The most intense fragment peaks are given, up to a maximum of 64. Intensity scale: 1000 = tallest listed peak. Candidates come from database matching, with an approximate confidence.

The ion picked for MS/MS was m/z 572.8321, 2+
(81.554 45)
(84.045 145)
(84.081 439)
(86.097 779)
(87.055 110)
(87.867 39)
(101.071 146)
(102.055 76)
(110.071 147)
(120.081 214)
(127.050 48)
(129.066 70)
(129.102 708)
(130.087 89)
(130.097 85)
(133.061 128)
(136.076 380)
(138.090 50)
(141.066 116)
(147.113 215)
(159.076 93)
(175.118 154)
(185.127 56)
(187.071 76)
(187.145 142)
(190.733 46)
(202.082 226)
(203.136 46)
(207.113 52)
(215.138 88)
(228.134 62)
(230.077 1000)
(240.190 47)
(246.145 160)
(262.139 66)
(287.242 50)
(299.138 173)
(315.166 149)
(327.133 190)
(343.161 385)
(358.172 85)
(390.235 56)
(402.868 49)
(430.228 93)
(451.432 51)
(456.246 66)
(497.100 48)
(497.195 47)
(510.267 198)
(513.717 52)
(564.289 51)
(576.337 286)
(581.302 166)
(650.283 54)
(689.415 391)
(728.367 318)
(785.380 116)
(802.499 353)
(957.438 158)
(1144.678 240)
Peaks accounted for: 84.08 (imm K-NH3) | 86.10 (imm L/I) | 129.10 (y1-H2O+) | 130.09 (y1-NH3+) | 147.11 (y1+) | 202.08 (a2+) | 230.08 (b2+) | 262.14 (y2+) | 315.17 (a3+) | 343.16 (b3+) | 390.24 (y3+) | 430.23 (int(SVKD)) | 456.25 (b4+) | 576.34 (y5+) | 689.42 (y6+) | 802.50 (y7+)
Assignment: D(cam)GLLISVKDK - 0.50; else (cam)-DGLLISVKDK - 0.20
Neutral mass: 1143.650 Da

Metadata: Sample species: Flavobacterium johnsoniae. The sample: strain: CJ1827 (streptomycin-resistant derivative of ATCC 17061); material: cell lysate; medium: Casitone Yeast Extract (CYE); extract: anti-GFP co-immunoprecipitation after DSSO cross-linking. Digestion: trypsin. Analysis was carried out on Q Exactive Plus. The peak lists were processed by MaxQuant, which moves fragments of known charge to their 1+ m/z.